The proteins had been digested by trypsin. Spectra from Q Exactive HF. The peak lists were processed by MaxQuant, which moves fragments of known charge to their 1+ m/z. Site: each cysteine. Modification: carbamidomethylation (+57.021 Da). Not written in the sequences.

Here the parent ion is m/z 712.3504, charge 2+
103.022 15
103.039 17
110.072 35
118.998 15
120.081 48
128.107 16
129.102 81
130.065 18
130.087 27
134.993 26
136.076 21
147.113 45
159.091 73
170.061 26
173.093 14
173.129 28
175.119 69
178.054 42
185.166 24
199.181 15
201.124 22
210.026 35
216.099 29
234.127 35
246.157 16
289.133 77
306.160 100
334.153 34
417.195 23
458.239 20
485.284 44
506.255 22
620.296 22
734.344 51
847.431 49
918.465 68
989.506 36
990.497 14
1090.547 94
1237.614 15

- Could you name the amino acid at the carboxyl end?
  Lysine [K].

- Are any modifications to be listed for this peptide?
  Negative.

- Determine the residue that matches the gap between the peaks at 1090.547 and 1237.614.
  The difference is 147.067, which corresponds to phenylalanine (F), residue mass 147.068.

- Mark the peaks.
  120.081 is imm. F, 129.102 is y1-H2O, 130.087 is y1-NH3, 147.113 is y1, 159.091 is imm. W, 173.093 is int(TA), 216.099 is int(TN), 306.160 is a2, 334.153 is b2, 417.195 is b3-H2O, 506.255 is y5, 620.296 is y6, 734.344 is y7, 847.431 is y8, 918.465 is b8, 989.506 is y10, 1090.547 is y11, 1237.614 is y12

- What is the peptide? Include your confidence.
  WFTAALNNGSTNK
Match confidence: 99%